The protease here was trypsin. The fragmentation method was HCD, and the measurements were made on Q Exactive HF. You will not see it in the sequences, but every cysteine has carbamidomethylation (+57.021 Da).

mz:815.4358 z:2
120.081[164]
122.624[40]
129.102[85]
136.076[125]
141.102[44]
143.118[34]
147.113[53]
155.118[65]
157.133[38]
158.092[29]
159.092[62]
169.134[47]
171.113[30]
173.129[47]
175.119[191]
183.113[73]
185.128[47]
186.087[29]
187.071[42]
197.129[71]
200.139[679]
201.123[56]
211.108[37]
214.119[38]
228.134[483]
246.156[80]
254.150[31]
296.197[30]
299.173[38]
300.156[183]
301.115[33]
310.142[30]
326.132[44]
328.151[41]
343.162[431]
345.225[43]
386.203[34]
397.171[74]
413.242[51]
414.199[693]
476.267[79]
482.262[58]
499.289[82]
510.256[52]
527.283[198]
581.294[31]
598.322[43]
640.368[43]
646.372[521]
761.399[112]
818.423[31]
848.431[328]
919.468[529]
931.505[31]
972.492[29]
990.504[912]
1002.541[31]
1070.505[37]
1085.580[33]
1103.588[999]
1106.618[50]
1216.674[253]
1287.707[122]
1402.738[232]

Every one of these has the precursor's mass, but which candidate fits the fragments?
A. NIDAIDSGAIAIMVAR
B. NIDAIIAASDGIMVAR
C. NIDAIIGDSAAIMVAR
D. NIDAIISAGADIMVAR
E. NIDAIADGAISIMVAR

The answer is B, NIDAIIAASDGIMVAR.

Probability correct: 0.99
Fragment ions:
| m/z | ion |
|---|---|
| 143.118 | int(GI-CO) |
| 157.133 | int(AI-CO) |
| 158.092 | y1-NH3 |
| 171.113 | int(GI) |
| 175.119 | y1 |
| 185.128 | int(AI) |
| 187.071 | int(DA) |
| 200.139 | a2 |
| 211.108 | b2-NH3 |
| 228.134 | b2 |
| 246.156 | y2 |
| 300.156 | int(IDA) |
| 326.132 | b3-NH3 |
| 343.162 | b3 |
| 345.225 | y3 |
| 386.203 | a4 |
| 397.171 | b4-NH3 |
| 413.242 | int(IDAI) |
| 414.199 | b4 |
| 476.267 | y4 |
| 499.289 | a5 |
| 510.256 | b5-NH3 |
| 527.283 | b5 |
| 640.368 | b6 |
| 646.372 | y6 |
| 761.399 | y7 |
| 848.431 | y8 |
| 919.468 | y9 |
| 972.492 | y10-H2O |
| 990.504 | y10 |
| 1085.580 | y11-H2O |
| 1103.588 | y11 |
| 1216.674 | y12 |
| 1287.707 | y13 |
| 1402.738 | y14 |